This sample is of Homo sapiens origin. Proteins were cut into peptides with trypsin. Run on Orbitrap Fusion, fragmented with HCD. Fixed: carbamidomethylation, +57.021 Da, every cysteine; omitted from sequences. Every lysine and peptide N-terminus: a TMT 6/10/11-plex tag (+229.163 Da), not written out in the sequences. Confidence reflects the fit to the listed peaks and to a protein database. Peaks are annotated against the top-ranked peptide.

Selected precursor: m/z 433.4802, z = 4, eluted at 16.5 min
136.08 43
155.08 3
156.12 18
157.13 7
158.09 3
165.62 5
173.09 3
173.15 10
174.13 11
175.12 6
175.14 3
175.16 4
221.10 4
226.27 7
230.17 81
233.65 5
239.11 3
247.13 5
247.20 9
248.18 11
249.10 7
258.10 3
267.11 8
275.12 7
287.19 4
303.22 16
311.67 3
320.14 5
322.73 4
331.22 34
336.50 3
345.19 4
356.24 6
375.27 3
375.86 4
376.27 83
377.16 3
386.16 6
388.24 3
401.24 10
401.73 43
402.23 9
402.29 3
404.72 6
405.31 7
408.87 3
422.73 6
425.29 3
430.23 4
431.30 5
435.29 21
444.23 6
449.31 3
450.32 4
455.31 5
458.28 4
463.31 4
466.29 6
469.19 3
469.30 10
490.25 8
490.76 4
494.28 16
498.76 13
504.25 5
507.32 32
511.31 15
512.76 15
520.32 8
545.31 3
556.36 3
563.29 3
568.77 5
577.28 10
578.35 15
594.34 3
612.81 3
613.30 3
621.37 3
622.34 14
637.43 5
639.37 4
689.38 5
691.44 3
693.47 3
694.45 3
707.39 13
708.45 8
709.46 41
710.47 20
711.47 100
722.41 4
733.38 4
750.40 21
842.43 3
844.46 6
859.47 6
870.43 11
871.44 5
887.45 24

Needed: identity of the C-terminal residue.
Lysine, written K.

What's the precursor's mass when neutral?
Multiplying (m/z − 1.00728) by 4 gives a neutral mass of 1729.892 Da.

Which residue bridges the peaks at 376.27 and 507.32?
The spacing of 131.05 matches methionine (M), whose residue mass is 131.04.

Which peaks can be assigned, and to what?
y1 376.27; y2 507.32; y3 578.35; y4 707.39; y5 844.46; y5^2 422.73; b1 331.22; b2 494.28; b3 622.34; b4 750.40; b5 887.45; b5^2 444.23; b6^2 512.76; b7^2 577.28; b8^3 408.87; y4-18 689.38; b5-17 870.43; b6-17^2 504.25; b7-17^2 568.77; a1 303.22; a2 466.29; a3 594.34; immonium Y 136.08; tag ion 230.17

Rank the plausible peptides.
TYQQHHEAMK
Match confidence: 0.99

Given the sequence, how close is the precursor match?
With a calculated m/z of 433.4817, the error comes to -3.4 ppm.